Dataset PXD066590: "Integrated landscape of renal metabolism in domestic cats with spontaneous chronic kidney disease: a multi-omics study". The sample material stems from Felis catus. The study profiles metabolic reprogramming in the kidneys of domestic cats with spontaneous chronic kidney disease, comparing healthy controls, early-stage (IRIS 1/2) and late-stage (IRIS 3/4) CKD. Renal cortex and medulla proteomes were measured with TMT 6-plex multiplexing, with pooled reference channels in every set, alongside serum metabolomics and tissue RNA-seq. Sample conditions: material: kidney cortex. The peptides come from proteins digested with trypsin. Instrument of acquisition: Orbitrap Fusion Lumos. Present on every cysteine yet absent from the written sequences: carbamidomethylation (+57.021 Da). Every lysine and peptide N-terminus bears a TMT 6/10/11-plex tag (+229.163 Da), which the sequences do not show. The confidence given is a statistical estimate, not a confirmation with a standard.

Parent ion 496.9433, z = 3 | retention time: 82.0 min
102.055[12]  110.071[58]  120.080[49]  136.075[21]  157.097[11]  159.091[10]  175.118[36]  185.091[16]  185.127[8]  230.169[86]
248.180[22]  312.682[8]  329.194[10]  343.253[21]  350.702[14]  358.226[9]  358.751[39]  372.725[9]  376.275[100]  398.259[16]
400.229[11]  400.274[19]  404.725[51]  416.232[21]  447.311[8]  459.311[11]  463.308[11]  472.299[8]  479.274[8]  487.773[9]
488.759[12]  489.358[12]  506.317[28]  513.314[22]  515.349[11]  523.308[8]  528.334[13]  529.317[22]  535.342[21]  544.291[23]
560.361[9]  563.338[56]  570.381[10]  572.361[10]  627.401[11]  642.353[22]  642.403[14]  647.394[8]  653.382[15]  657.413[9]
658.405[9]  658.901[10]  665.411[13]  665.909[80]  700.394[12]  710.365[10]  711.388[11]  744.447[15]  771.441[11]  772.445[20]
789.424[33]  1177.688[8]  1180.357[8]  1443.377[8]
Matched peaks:
102.06 immonium E
110.07 immonium H
120.08 immonium F
136.08 immonium Y
175.12 y1+
230.17 intact tag
329.19 y3+
343.25 b1+
350.70 b4++
400.23 y4+
400.27 b2+
488.76 b6++
513.31 y5+
535.34 a3+
563.34 b3+
642.35 y6+
700.39 b4+
789.42 y7+
Candidate: LGYHFELAGPR (confidence 99%)
Elemental formula: C67[13C]4H106N17[15N]O17
Calculated monoisotopic mass: 1487.8088 Da
Share of listed intensity explained: 40%
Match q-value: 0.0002
Residues whose order the peaks leave open: G9-P10